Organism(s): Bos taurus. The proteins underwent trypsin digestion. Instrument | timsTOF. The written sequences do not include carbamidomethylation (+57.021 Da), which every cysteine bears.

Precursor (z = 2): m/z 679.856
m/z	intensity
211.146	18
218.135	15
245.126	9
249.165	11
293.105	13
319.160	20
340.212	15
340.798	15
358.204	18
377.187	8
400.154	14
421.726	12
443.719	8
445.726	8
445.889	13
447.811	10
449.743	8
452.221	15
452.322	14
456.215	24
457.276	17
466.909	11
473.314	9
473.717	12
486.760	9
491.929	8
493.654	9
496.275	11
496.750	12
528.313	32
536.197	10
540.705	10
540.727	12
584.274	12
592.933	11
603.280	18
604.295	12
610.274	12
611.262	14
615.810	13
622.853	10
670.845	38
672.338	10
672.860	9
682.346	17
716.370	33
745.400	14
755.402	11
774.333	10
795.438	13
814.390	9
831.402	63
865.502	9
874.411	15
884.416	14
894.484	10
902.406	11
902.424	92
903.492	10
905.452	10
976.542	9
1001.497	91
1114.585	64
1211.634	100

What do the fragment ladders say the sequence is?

The neutral mass is 1357.697 Da for the 2+ precursor at m/z 679.856.

In the y series, reading runs from the C-terminus and begins at water plus a proton (19.018):
y? 319.160: +300.142 = a gap, perhaps H + Y, or N + W
y? 456.215: +137.055 = H
y? 603.280: +147.065 = F
y? 716.370: +113.090 = L/I
y? 831.402: +115.032 = D
y? 902.424: +71.022 = A
y? 1001.497: +99.073 = V
y? 1114.585: +113.088 = L/I
y? 1211.634: +97.049 = P
MH+ - last y ion: 147.07 = F

b series, read from the N-terminus, beginning at a proton (1.007):
b2 245.126: +244.119 = a gap, perhaps F + P, or L/I + M
b3 358.204: +113.078 = L/I
b4 457.276: +99.072 = V
b5 528.313: +71.037 = A
b? 903.492: +375.179 = residues left unassigned

The steps fix FPLVADLFH(300.142 Da), where a mass stands for residues that they leave open. L = Leu or Ile.

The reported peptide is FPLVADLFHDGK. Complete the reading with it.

- DGK: calculated 300.143, observed 300.142
Whole peptide: calculated 1357.703 Da, measured 1357.697.

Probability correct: 99%
Peak annotations: 245.126: b_2, 319.160: y_3, 358.204: b_3, 456.215: y_4, 457.276: b_4, 496.275: int PLVAD, 528.313: b_5, 603.280: y_5, 670.845: p-H2O 2+, 716.370: y_6, 831.402: y_7, 884.416: y_8-H2O, 902.424: y_8, 903.492: b_8, 1001.497: y_9, 1114.585: y_10, 1211.634: y_11